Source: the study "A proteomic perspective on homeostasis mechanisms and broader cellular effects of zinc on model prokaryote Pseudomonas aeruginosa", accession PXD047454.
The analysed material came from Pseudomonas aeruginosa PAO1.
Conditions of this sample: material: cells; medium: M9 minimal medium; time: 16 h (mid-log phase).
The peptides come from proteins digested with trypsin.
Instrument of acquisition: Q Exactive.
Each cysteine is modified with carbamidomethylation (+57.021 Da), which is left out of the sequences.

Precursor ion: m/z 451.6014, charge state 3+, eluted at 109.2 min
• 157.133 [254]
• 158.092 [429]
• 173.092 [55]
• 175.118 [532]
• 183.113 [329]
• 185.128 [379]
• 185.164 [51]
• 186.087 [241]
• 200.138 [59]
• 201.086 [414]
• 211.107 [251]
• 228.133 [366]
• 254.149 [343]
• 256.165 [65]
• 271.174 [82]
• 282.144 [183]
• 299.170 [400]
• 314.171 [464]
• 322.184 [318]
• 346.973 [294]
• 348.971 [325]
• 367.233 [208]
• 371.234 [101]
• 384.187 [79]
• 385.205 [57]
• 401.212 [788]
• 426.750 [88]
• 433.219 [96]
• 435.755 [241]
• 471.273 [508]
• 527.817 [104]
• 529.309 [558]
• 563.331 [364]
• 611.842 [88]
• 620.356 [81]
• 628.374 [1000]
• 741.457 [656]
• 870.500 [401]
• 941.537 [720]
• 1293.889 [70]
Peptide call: LNALAEIVKPER - high
Modifications: none | Molecular formula: C60H105N17O18 | Theoretical neutral mass: 1351.7823 Da | Precursor error: +0.0 ppm | Share of listed intensity explained: 83% | Backbone bonds with an ion: 10 of 11 | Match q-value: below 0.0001 | Protein match: Ribosome-binding ATPase YchF (ychF, Q9HVC2) | Location: 51-62 | Organism: Pseudomonas aeruginosa | Neutral mass: 1351.782 Da | Order not fixed by the main ion series: P10-E11
Peak annotations: 157.133 -> int(AL-CO) | 158.092 -> y1-NH3 | 173.092 -> int(AE-CO) | 175.118 -> y1 | 185.128 -> int(AL) | 186.087 -> int(NA) | 200.138 -> a2 | 201.086 -> int(AE) | 211.107 -> b2-NH3 | 228.133 -> b2 | 256.165 -> int(ALA) | 271.174 -> a3 | 282.144 -> b3-NH3 | 299.170 -> b3 | 314.171 -> int(LAE) | 371.234 -> y6^2 | 384.187 -> y3-NH3 | 385.205 -> int(ALAE) | 401.212 -> y3 | 426.750 -> y7-H2O^2 | 435.755 -> y7^2 | 471.273 -> y8^2 | 527.817 -> y9^2 | 529.309 -> y4 | 563.331 -> y10^2 | 611.842 -> y11-NH3^2 | 620.356 -> y11^2 | 628.374 -> y5 | 741.457 -> y6 | 870.500 -> y7 | 941.537 -> y8